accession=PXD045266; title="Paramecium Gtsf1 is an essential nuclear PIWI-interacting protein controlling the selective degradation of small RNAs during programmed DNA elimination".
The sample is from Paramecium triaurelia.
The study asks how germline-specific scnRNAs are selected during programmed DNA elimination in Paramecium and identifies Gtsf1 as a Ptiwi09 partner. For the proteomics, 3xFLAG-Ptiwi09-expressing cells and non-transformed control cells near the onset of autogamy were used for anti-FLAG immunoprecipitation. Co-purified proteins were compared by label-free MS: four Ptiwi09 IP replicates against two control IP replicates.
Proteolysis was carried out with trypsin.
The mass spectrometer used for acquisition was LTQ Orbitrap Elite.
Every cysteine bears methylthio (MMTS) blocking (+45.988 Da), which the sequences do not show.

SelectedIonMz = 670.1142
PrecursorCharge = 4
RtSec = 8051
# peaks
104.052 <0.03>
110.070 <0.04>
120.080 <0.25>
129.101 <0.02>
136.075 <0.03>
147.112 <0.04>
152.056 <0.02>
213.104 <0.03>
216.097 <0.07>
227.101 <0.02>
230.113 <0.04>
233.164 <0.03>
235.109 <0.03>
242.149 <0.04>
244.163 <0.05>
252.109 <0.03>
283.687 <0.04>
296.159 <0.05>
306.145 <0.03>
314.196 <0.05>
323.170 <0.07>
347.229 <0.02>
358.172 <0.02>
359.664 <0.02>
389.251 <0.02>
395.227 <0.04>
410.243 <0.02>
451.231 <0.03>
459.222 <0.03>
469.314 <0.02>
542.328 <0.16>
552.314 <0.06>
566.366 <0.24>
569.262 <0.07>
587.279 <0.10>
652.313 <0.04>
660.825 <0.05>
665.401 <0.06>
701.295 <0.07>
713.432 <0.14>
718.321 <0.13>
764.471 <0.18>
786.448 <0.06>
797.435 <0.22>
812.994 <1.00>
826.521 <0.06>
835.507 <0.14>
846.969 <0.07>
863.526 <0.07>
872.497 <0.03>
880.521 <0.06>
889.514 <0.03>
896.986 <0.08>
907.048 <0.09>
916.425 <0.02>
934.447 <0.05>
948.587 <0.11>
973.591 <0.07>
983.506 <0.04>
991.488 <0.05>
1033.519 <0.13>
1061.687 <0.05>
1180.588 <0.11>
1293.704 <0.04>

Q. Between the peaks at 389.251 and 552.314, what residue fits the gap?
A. The interval measures 163.063 and matches tyrosine (Y), residue mass 163.063.

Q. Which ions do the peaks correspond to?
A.
  104.052 imm. M
  120.080 imm. F
  129.101 y1-18
  136.075 imm. Y
  147.112 y1
  230.113 b2
  235.109 FS internal
  242.149 QL internal
  296.159 TPP internal
  323.170 PPQ internal
  358.172 b3
  389.251 y3
  451.231 PPQQ internal
  459.222 b4
  542.328 y14(3+)
  552.314 y4
  569.262 b5-18
  587.279 b5
  665.401 y5
  701.295 b6-17
  718.321 b6
  764.471 y13(2+)
  812.994 y14(2+)
  835.507 y7
  863.526 y15(2+)
  907.048 y16(2+)
  948.587 y8
  1061.687 y9

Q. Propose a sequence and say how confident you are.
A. QTQTQMFSTPPQQLILGIIYNKK, probability 0.99

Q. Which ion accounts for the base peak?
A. The ion at m/z 812.994 is y14(2+), corresponding to the last 14 residues (PPQQLILGIIYNKK), charge 2+.

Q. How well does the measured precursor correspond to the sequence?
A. m/z (calc) = 670.1150; error = -1.2 ppm.

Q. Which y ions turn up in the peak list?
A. y1, y3, y4, y5, y7, y8, y9, y13, y14, y15 and y16.